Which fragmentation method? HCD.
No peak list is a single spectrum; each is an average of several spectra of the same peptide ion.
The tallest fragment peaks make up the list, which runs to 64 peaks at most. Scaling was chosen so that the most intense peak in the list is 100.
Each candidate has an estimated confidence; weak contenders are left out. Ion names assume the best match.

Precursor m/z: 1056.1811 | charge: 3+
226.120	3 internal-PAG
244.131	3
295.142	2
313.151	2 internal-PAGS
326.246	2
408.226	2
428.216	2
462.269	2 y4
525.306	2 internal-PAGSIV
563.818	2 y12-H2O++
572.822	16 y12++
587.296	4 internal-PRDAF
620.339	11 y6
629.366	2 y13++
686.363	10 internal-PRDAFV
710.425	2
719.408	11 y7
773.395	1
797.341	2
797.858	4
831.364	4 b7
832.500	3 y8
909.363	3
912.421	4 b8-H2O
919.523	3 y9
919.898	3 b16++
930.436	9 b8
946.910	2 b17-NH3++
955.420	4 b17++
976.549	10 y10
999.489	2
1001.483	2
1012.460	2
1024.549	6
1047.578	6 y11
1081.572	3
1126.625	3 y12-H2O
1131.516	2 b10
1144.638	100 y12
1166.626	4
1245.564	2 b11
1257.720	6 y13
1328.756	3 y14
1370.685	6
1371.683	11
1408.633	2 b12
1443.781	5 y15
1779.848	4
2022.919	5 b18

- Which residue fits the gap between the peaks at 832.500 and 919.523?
  The gap comes to 87.023. The residue that fits is serine (S), residue mass 87.032.

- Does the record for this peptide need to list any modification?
  Modifications to report: none.

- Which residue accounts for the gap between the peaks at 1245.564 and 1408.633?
  The separation is 163.069, consistent with tyrosine (Y) at residue mass 163.063.

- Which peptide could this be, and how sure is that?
  EDPRDAFVSNNYDSLDALPAGSIVGTSSLR
Posterior probability: 0.99

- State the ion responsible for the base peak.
  For m/z 1144.638, the assignment is y12: the last 12 residues (PAGSIVGTSSLR), charge 1+.